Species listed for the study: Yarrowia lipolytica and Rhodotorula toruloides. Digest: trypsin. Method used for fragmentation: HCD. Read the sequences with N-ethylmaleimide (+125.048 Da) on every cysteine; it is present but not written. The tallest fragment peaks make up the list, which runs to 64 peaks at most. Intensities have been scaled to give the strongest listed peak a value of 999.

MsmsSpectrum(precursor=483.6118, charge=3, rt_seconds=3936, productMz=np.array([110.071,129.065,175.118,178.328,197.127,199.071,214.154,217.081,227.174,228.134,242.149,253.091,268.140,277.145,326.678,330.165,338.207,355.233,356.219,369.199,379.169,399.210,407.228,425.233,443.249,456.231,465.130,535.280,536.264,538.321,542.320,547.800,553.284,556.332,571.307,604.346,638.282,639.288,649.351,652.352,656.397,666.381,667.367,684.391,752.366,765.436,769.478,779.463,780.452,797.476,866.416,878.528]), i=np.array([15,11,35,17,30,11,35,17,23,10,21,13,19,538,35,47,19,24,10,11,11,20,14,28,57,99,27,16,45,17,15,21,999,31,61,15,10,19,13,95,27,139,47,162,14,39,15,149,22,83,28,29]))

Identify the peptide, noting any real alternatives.
- QILSELLVPGSHR	0.99

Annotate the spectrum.
Imm-H = 110.071, y1 = 175.118, internal VP = 197.127, internal SE-H2O = 199.071, a2 = 214.154, internal SE = 217.081, internal IL = 227.174, b2 = 242.149, y5-H2O^2+ = 268.140, y5^2+ = 277.145, y6^2+ = 326.678, internal LSE = 330.165, b3-NH3 = 338.207, b3 = 355.233, internal ELL = 356.219, internal PGSH = 379.169, y3 = 399.210, internal ILSE = 443.249, y4 = 456.231, y10^2+ = 547.800, y5 = 553.284, b5 = 571.307, y11^2+ = 604.346, y6 = 652.352, a6 = 656.397, b6-H2O = 666.381, b6-NH3 = 667.367, b6 = 684.391, y7 = 765.436, a7 = 769.478, b7-H2O = 779.463, b7-NH3 = 780.452, b7 = 797.476

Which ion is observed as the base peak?
The peak at m/z 553.284 belongs to y5, i.e. the last 5 residues (PGSHR), charge 1+.

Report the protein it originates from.
Magnesium-dependent phosphatase-1 (FGENESH: predicted gene_8.144, A0A0K3CHK6, Rhodotorula toruloides), residues 90 to 102 (not unique: other genes encoding it, 2).